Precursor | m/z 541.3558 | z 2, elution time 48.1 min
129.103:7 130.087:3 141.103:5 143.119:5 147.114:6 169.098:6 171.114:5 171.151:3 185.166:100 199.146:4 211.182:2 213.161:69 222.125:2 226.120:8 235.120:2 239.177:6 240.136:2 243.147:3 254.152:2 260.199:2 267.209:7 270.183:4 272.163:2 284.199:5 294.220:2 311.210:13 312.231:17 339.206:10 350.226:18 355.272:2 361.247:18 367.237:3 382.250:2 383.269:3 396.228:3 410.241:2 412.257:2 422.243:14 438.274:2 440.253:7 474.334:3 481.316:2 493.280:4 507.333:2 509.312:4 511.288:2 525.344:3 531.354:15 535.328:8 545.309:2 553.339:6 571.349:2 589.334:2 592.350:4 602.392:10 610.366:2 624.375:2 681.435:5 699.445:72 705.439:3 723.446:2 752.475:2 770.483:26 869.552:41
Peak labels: y1 = 147.11, y2 = 260.20, y3 = 361.25, y4 = 474.33, y5 = 531.35, y6 = 602.39, y7 = 699.45, y7++ = 350.23, y8 = 770.48, y9 = 869.55, b2 = 213.16, b3 = 312.23, b4 = 383.27, y1-H2O = 129.10, y1-NH3 = 130.09, y7-H2O = 681.44, y8-H2O = 752.48, b3-H2O = 294.22, a2 = 185.17, a4 = 355.27, internal AP-CO = 141.10, internal VA-CO = 143.12, internal AP = 169.10, internal VA = 171.11, internal VV-CO = 171.15, internal VV = 199.15, internal PAG = 226.12, internal APA = 240.14, internal GIT-H2O = 254.15, internal VVA = 270.18, internal GIT = 272.16, internal VAPA = 339.21, internal VVAP = 367.24, internal PAGIT = 440.25, internal PAGITL = 553.34
Plausible peptides:
1) LVVAPAGITLK, 0.99
Modified residues: none
Formula: C51H92N12O13
Calculated mass: 1080.6907 Da
Intensity explained: 82%
From protein: Inosine-5'-monophosphate dehydrogenase 2 (IMPDH2, P12268)
Organism: Homo sapiens
Order taken from the database: L1-V2

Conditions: The sample analysed here came from Homo sapiens. Fragmentation mode: HCD.